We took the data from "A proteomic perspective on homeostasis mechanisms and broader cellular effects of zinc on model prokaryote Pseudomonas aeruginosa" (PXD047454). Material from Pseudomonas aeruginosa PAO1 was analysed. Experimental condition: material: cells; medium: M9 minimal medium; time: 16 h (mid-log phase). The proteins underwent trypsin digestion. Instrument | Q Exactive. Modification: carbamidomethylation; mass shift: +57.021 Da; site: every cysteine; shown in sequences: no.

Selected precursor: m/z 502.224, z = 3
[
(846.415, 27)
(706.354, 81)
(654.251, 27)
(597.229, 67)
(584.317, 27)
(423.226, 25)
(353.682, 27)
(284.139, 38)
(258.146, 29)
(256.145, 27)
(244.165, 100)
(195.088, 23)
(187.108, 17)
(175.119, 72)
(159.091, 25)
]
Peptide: GHSAEDMAPWFEK
Match confidence: 0.90
Modified residues: none | Molecular formula: C67H93N17O21S | Calculated monoisotopic mass: 1503.6453 Da | Intensity explained: 56% | Bonds covered: 4 of 12 | Precursor neutral mass: 1503.650 Da
Peak labels: 423.23 (y3), 706.35 (y5), 353.68 (y5++), 195.09 (b2), 597.23 (b6), 258.15 (y2-H2O), 256.15 (int PW-CO), 284.14 (int PW), 159.09 (imm. W)